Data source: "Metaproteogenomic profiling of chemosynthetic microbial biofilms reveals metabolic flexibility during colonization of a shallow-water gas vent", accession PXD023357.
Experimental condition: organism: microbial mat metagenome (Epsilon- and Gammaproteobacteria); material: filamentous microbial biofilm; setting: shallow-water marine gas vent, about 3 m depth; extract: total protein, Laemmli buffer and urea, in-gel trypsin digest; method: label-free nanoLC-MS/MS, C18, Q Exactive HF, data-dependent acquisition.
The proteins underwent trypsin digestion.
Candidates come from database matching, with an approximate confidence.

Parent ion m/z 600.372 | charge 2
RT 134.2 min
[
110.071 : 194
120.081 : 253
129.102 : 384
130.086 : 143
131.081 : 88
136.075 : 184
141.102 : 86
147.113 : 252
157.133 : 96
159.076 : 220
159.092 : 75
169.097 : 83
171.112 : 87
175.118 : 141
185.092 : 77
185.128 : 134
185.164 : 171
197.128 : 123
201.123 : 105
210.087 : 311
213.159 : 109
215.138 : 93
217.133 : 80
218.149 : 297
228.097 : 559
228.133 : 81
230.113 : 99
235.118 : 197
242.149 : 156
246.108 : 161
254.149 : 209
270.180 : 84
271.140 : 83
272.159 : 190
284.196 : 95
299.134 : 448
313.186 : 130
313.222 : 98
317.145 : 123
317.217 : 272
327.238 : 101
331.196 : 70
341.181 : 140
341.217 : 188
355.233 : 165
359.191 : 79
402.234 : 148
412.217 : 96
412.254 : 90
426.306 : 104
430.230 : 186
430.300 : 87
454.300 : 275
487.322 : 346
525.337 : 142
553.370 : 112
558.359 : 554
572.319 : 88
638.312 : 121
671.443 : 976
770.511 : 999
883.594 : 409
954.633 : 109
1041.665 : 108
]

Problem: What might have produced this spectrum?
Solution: ASSALVLAGLVAK (99%)

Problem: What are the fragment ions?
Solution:
147.113 → y_1 +K
218.149 → y_2 +A
317.217 → y_3 +V
430.300 → y_4 +L
487.322 → y_5 +G
558.359 → y_6 +A
671.443 → y_7 +L
770.511 → y_8 +V
883.594 → y_9 +L
954.633 → y_10 +A
1041.665 → y_11 +S
159.076 → b_2 +AS
246.108 → b_3 +S
317.145 → b_4 +A
430.230 → b_5 +L
129.102 → y_1-H2O
130.086 → y_1-NH3
201.123 → y_2-NH3
228.097 → b_3-H2O
299.134 → b_4-H2O
412.217 → b_5-H2O
131.081 → a_2
402.234 → a_5
157.133 → int(AL-CO)
171.112 → int(GL)
185.128 → int(AL)
185.164 → int(LV-CO)
213.159 → int(LV)
242.149 → int(LAG)
254.149 → int(SAL-H2O)
270.180 → int(GLV)
272.159 → int(SAL)
284.196 → int(ALV)
341.217 → int(VLAG)
355.233 → int(LAGL)
359.191 → int(SSAL)